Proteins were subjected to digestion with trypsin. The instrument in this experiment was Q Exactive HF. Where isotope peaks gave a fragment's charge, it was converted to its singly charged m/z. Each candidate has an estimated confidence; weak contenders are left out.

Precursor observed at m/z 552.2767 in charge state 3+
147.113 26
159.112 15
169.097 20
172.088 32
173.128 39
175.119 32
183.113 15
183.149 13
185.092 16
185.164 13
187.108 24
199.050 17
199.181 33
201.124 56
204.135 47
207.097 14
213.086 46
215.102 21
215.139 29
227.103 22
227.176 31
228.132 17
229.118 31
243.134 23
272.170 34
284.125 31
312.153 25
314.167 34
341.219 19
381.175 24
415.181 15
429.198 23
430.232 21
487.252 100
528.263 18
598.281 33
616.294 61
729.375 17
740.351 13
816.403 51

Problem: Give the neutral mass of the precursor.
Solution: 1653.808 Da, where the mass equals 3 times (m/z − 1.00728).

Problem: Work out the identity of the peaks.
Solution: 147.11 y1 +K, 204.14 y2 +G, 430.23 y4 +PE, 487.25 y5 +G, 616.29 y6 +E, 729.38 y7 +L, 816.40 y8 +S, 215.10 b2 +VD, 528.26 b5 +IEA, 740.35 b7 +PD, 598.28 y6-H2O, 187.11 a2, 284.13 int. APD, 312.15 int. PDV, 429.20 int. DIEA

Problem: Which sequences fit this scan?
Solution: VDIEAPDVSLEGPEGK
ID confidence: secure

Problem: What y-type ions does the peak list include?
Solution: y1, y2, y4, y5, y6, y7 and y8.